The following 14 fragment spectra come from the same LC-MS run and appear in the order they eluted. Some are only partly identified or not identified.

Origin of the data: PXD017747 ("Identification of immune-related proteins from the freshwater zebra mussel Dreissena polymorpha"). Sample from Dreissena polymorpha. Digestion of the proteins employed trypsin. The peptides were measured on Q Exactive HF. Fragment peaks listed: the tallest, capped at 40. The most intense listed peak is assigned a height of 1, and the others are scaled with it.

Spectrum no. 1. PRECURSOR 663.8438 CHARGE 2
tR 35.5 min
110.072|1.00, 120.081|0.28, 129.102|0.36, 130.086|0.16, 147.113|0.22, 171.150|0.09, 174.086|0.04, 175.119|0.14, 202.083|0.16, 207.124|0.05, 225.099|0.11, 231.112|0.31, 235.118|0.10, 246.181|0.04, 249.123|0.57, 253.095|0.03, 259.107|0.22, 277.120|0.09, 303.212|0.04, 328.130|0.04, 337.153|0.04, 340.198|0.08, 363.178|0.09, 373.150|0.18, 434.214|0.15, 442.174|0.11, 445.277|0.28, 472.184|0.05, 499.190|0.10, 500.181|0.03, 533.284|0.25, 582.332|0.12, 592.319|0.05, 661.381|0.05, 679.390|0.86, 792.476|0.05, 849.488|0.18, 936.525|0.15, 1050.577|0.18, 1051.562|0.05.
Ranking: {"EFNSGLPHGAAVK": "likely, 75%"}
Measured neutral mass: 1325.673 Da
Annotation:
110.072 immonium H
120.081 immonium F
129.102 y1-H2O
130.086 y1-NH3
147.113 y1
174.086 int(NS-CO)
202.083 int(NS)
207.124 int(PH-CO)
235.118 int(PH)
246.181 y2
249.123 a2
259.107 b2-H2O
277.120 b2
340.198 y7++
363.178 int(PHGA)
373.150 b3-H2O
434.214 int(PHGAA)
445.277 y5
533.284 int(PHGAAV)
582.332 y6
679.390 y7
792.476 y8
849.488 y9
936.525 y10
1050.577 y11

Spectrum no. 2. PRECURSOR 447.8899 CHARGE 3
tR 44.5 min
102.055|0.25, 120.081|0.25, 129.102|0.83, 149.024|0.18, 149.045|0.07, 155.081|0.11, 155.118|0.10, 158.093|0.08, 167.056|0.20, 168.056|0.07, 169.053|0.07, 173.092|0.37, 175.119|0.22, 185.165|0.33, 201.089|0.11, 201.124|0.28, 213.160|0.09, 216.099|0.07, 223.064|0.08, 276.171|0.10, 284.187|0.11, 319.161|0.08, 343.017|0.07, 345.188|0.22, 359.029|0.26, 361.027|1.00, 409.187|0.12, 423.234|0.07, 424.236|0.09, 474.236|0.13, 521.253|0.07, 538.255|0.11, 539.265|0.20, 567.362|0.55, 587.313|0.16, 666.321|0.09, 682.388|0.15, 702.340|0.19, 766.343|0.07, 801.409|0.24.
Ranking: {"AEFKVDLESM(+15.99)R selected as M+1": "toss-up, 55%"}
Measured neutral mass: 1340.648 Da (M+1 peak)
Annotation:
102.055 immonium E
120.081 immonium F
158.093 y1-NH3
173.092 a2
175.119 y1
201.089 b2
345.188 y3-CH4SO
409.187 y3
587.313 y5-CH4SO
702.340 y6-CH4SO
766.343 y6
801.409 y7-CH4SO

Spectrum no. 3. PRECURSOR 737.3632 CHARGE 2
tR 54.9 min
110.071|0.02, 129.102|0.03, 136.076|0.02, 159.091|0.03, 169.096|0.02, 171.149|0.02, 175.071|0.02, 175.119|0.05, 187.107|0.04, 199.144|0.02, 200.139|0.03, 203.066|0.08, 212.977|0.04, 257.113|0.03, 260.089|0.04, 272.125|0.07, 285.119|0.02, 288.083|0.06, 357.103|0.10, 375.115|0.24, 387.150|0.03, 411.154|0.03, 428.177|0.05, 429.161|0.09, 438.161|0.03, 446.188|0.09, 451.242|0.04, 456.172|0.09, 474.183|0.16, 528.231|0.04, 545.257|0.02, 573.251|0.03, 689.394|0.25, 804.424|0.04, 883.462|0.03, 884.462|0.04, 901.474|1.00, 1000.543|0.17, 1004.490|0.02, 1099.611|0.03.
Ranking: {"SDGDVVPDGSSVLAR": "likely, 75%"}
Measured neutral mass: 1472.712 Da
Annotation:
169.096 int(SV-H2O)
171.149 int(VV-CO)
175.071 a2
175.119 y1
187.107 int(SV)
199.144 int(VV)
203.066 b2
260.089 b3
272.125 int(GDV)
288.083 int(DGD)
357.103 b4-H2O
375.115 b4
387.150 int(DGDV)
446.188 a5
451.242 y9++
456.172 b5-H2O
474.183 b5
545.257 a6
573.251 b6
689.394 y7
804.424 y8
883.462 y9-H2O
901.474 y9
1000.543 y10
1099.611 y11

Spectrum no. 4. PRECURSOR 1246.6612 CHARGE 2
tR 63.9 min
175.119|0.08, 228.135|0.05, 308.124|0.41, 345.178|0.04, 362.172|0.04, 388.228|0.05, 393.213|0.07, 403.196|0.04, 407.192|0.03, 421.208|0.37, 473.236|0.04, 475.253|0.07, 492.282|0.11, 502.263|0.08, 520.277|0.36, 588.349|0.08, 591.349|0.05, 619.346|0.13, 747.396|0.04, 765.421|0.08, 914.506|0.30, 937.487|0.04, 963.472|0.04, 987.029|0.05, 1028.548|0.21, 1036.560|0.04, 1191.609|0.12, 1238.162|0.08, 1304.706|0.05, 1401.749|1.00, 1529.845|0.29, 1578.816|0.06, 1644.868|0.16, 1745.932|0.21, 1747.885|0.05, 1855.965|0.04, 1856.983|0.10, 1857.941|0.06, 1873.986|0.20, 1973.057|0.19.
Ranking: {"SGYLVVQTDKPLYNPTQTVNVR": "likely, 75%"}
Measured neutral mass: 2491.308 Da
Annotation:
175.119 y1
228.135 int(VQ)
308.124 b3
345.178 int(TDK)
388.228 y3
393.213 a4
403.196 b4-H2O
421.208 b4
473.236 int(QTDK)
492.282 a5
502.263 b5-H2O
520.277 b5
588.349 y5
591.349 a6
619.346 b6
747.396 b7
765.421 y13++
914.506 y8
937.487 y16++
963.472 b9
987.029 y17++
1028.548 y9
1036.560 y18++
1191.609 y10
1238.162 precursor-NH3++
1304.706 y11
1401.749 y12
1529.845 y13
1578.816 b14
1644.868 y14
1745.932 y15
1855.965 y16-H2O
1873.986 y16
1973.057 y17

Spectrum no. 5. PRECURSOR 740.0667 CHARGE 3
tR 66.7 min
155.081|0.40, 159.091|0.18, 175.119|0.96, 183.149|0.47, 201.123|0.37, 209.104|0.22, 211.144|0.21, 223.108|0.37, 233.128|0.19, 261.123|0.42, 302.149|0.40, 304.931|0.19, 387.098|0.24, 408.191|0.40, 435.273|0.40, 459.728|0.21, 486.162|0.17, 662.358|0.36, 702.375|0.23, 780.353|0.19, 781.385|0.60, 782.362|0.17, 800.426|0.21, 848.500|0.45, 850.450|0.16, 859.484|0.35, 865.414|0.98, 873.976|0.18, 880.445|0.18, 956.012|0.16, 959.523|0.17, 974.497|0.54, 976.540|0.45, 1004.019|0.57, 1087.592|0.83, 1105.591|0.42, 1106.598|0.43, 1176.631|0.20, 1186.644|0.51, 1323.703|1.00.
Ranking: {"IPPYFYIHVLDQNKNVTR selected as M+1": "near certain, 99%"}
Calculated mass: 2216.1742 Da
Explained intensity: 54%
Backbone bonds with an ion: 10 of 17
Measured neutral mass: 2217.178 Da (M+1 peak)
Stretches of unproven order: I1-P2, P3-Y4, Q12-T17
Annotation:
175.119 y1
183.149 a2
201.123 int(VT)
211.144 b2
233.128 int(PY-CO)
261.123 int(PY)
408.191 int(PYF)
662.358 y11++
781.385 b6
800.426 y13++
859.484 y7
873.976 y14++
974.497 y8
1004.019 y16++
1087.592 y9
1186.644 y10
1323.703 y11

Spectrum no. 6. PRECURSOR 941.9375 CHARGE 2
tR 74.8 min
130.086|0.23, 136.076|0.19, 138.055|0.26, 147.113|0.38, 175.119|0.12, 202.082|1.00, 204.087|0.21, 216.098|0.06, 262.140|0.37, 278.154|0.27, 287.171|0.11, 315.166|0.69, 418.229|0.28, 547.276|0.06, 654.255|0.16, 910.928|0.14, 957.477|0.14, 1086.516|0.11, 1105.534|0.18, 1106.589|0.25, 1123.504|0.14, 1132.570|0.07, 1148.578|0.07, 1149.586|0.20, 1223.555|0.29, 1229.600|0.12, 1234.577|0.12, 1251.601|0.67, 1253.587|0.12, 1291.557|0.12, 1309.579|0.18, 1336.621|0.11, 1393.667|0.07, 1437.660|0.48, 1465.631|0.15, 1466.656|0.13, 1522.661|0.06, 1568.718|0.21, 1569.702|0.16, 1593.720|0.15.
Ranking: {"SNLMGEPVNC(+57.02)VLEGVDK + a sodium ion in place of a proton (+21.982 Da) (site open)": "very likely, 90%"}
Measured neutral mass: 1881.860 Da
Annotation:
130.086 y1-NH3
147.113 y1
202.082 b2
262.140 y2
287.171 a3
315.166 b3
418.229 y4
547.276 y5
654.255 b6
1132.570 y10
1229.600 y11
1336.621 b12
1437.660 y13
1465.631 b13
1522.661 b14
1568.718 y14

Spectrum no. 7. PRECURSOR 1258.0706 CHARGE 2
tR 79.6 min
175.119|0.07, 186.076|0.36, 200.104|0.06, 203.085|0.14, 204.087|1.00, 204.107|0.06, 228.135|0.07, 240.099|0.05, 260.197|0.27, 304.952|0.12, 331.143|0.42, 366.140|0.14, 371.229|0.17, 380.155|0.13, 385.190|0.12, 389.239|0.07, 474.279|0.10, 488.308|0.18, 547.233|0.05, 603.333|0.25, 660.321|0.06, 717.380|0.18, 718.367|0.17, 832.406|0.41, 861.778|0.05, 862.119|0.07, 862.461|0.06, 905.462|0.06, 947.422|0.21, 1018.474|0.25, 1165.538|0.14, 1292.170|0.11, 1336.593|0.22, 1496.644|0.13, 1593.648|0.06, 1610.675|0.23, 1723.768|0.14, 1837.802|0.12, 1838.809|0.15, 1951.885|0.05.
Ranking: {"MAQFSLNLNC(+57.02)GNFADN(+0.98)NDVELK": "toss-up, 55%", "MAQFSLNLNC(+57.02)GNFADNN(+0.98)DVELK": "toss-up, 40%"}
These differ only in where the modification sits.
Measured neutral mass: 2514.127 Da
Annotation (best match):
200.104 int(AQ)
203.085 b2
228.135 int(LN)
260.197 y2
331.143 b3
371.229 y3-H2O
389.239 y3
488.308 y4
547.233 b5-H2O
603.333 y5
660.321 b6-H2O
717.380 y6
832.406 y7
905.462 b8
947.422 y8
1018.474 y9
1165.538 y10
1336.593 y12
1496.644 y13
1593.648 y14-NH3
1610.675 y14
1723.768 y15
1837.802 y16
1838.809 y16 isotope

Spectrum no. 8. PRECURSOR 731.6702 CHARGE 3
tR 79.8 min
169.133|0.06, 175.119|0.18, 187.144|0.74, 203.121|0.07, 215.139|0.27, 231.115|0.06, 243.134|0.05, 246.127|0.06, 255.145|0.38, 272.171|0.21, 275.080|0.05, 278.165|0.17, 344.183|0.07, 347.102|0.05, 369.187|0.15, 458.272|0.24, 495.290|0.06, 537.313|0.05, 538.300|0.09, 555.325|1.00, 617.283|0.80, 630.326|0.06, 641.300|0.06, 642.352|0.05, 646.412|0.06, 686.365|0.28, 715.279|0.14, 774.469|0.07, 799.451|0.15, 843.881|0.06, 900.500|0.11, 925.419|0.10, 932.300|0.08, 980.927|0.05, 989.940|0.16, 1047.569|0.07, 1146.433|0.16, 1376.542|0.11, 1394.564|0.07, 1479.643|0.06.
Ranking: {"TLEYVC(+57.02)DQDFTLMPPVSR plus a sodium ion in place of a proton (+21.982 Da), site not determined": "very likely, 90%"}
Measured neutral mass: 2191.989 Da
Annotation:
175.119 y1
187.144 a2
215.139 b2
243.134 int(LE)
278.165 y5++
344.183 b3
458.272 y4
537.313 y5-H2O
538.300 y5-NH3
555.325 y5
617.283 y15+++
686.365 y6
799.451 y7
843.881 y14++
900.500 y8
925.419 y15++
980.927 y16-H2O++
989.940 y16++
1047.569 y9
1146.433 b9
1376.542 b11-H2O
1394.564 b11

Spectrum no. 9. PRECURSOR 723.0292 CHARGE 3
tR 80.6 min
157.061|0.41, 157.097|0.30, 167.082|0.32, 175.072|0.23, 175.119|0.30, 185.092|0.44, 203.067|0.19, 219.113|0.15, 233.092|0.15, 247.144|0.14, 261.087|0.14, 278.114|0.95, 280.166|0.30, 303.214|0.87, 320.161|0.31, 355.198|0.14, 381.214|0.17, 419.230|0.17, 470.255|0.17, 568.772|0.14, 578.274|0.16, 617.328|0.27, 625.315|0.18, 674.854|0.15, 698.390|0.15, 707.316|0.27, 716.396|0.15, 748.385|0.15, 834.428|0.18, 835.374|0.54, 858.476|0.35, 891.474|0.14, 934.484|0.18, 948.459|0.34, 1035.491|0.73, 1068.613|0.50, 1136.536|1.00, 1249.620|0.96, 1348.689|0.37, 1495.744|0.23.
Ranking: {"SDPSLTAFVLTSLQEC(+71.04)TQR": "likely, 70%"}
Measured neutral mass: 2166.066 Da
Annotation:
157.097 int(PS-CO)
167.082 int(PS-H2O)
175.072 a2
175.119 y1
185.092 int(PS)
203.067 b2
219.113 int(AF)
247.144 int(FV)
320.161 int(TAF)
419.230 int(TAFV)
568.772 y9++
578.274 y4
617.328 int(PSLTAF)
625.315 y10++
674.854 y11++
707.316 y5
748.385 y12++
834.428 y14++
835.374 y6
934.484 y16++
948.459 y7
1035.491 y8
1136.536 y9
1249.620 y10
1348.689 y11
1495.744 y12

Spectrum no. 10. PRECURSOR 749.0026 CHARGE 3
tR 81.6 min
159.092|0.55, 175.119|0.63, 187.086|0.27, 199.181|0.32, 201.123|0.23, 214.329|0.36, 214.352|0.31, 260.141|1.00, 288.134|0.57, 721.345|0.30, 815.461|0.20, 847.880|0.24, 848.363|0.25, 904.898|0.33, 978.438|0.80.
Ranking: {"TWFNWLENC(+57.02)RDWC(+57.02)ISR selected as M+2": "very likely, 90%"}
Calculated mass: 2241.9837 Da
Explained intensity: 73%
Backbone bonds with an ion: 5 of 15
Measured neutral mass: 2243.986 Da (M+2 peak)
Stretches of unproven order: T1-W2, W5-D11, W12-S15
Annotation:
159.092 immonium W
175.119 y1
201.123 int(IS)
260.141 a2
288.134 b2
721.345 y5
847.880 y12++
904.898 y13++
978.438 y14++

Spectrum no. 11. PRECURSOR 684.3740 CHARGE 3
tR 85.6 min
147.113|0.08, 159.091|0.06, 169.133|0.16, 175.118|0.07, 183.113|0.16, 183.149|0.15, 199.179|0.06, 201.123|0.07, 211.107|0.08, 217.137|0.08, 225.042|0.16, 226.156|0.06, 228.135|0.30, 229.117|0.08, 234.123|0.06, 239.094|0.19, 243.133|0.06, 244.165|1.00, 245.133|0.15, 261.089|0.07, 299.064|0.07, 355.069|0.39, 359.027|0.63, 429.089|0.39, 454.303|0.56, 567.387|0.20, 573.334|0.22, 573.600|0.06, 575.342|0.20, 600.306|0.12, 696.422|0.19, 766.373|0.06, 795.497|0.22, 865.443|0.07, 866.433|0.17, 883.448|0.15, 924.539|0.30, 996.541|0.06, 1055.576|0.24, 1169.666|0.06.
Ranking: unassigned
Measured neutral mass: 2050.100 Da

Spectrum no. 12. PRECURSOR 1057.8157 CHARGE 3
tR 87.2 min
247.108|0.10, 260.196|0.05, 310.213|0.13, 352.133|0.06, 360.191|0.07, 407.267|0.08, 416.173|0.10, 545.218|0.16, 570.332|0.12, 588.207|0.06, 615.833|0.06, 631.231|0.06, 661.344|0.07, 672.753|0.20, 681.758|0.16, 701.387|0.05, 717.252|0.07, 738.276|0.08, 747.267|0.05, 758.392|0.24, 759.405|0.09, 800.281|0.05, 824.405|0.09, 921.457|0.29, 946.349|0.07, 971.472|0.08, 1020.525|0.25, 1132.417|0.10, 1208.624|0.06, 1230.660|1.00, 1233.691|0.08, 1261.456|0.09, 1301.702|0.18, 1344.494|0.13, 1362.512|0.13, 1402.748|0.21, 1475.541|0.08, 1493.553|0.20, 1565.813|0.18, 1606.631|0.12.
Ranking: {"MFN(-17.03)EPQGC(+57.02)GEQTMIYTAPIVYGMYFLK": "long shot, 30%", "MFNEPQGC(+57.02)GEQ(-17.03)TMIYTAPIVYGMYFLK": "long shot, 30%", "MFNEPQ(-17.03)GC(+57.02)GEQTMIYTAPIVYGMYFLK": "long shot, 5%"}
These differ only in where the modification sits.
Measured neutral mass: 3170.425 Da
Annotation (best match):
260.196 y2
310.213 int(PIV)
352.133 int(YGM)
407.267 y3
570.332 y4
615.833 y10++
661.344 int(PIVYGM)
758.392 y6
921.457 y7
1020.525 y8
1230.660 y10
1261.456 b11
1301.702 y11
1344.494 b12-H2O
1362.512 b12
1402.748 y12
1475.541 b13-H2O
1493.553 b13
1565.813 y13
1606.631 b14

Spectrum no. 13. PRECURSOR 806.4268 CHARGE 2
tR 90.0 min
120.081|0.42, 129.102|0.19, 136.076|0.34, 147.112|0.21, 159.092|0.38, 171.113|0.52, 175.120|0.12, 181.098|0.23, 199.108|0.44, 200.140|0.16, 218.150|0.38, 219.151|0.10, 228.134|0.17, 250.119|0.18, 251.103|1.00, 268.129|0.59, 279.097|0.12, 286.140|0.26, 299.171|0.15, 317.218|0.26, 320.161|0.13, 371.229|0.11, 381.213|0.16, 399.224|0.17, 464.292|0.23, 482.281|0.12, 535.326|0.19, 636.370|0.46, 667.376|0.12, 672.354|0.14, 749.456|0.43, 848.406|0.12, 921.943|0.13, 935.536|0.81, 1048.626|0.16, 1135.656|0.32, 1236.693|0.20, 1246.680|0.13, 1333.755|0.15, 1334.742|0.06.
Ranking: {"N(+0.98)YPTSLWLTAFVAK": "very likely, 90%"}
Calculated mass: 1610.8344 Da
Explained intensity: 85%
Backbone bonds with an ion: 12 of 13
Measured neutral mass: 1610.839 Da
Stretches of unproven order: N1-Y2
Annotation:
120.081 immonium F
129.102 y1-H2O
136.076 immonium Y
147.112 y1
159.092 immonium W
171.113 int(VA)
181.098 int(PT-H2O)
199.108 int(PT)
200.140 y2-H2O
218.150 y2
219.151 y2 isotope
251.103 a2
268.129 int(PTS-H2O)
279.097 b2
286.140 int(PTS)
317.218 y3
320.161 int(TAF)
399.224 int(PTSL)
464.292 y4
535.326 y5
636.370 y6
667.376 y12++
749.456 y7
935.536 y8
1048.626 y9
1135.656 y10
1236.693 y11
1333.755 y12

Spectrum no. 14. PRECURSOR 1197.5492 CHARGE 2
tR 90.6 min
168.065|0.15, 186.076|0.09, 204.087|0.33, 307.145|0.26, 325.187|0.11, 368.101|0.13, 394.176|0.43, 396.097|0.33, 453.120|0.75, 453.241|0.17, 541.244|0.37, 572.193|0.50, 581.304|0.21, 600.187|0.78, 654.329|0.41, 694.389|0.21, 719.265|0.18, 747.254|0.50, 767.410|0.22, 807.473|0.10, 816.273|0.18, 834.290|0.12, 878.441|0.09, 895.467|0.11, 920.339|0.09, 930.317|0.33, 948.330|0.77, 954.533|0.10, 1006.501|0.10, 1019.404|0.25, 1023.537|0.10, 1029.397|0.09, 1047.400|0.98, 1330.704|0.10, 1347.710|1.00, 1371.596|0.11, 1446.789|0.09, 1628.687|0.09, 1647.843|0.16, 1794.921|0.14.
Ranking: {"C(+57.02)DHGFFSNVPNLQE(-18.01)ILFSC(+57.02)K": "toss-up, 40%"}
Measured neutral mass: 2393.084 Da
Annotation:
307.145 y2
325.187 int(PNL)
394.176 y3
541.244 y4
654.329 y5
767.410 y6
878.441 y7
948.330 b8-NH3
1006.501 y8
1047.400 b9-NH3
1330.704 y11
1371.596 b12-NH3